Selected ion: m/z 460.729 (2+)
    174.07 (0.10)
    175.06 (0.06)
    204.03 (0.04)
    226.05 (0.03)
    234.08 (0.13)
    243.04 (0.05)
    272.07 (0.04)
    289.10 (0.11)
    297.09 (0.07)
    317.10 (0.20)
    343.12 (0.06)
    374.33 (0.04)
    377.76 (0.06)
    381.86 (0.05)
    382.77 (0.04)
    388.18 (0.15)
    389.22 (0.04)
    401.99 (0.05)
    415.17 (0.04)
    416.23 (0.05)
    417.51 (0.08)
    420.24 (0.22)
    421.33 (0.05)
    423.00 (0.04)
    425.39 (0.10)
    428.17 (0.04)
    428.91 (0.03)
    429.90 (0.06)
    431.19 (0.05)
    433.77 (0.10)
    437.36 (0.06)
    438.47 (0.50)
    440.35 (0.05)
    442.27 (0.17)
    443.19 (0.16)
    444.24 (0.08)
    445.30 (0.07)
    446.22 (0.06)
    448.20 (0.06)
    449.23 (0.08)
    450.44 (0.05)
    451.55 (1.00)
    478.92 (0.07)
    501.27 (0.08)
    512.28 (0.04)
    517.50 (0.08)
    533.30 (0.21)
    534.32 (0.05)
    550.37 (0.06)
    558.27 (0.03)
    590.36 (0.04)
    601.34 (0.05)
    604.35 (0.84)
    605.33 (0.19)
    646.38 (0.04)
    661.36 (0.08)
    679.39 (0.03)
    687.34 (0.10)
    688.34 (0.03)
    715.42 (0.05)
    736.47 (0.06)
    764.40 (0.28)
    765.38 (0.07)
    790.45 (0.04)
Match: (cam)-VC(cam)ALGESK 90%
Theoretical neutral mass: 919.4433 Da
Share of listed intensity explained: 54%
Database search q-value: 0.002
Protein: WD repeat-containing protein 1 (Wdr1, O88342)
Species: Mus musculus
Order not fixed by the main ion series: S7-K8
Ions assigned: 234.08: y2 | 289.10: a2 | 317.10: b2 | 388.18: b3 | 389.22: b3 isotope | 420.24: y4 | 421.33: y4 isotope | 451.55: prec-H2O++ | 501.27: b4 | 533.30: y5 | 534.32: y5 isotope | 558.27: b5 | 604.35: y6 | 605.33: y6 isotope | 687.34: b6 | 688.34: b6 isotope | 764.40: y7 | 765.38: y7 isotope

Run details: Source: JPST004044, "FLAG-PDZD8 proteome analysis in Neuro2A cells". The biological source of the sample is Mus musculus. Sample details: strain: Neuro2A; material: cells; extract: FLAG immunoprecipitate. Digest: trypsin. The mass spectrometer used for acquisition was LTQ Orbitrap. Fragment tolerance: 0.5 m/z.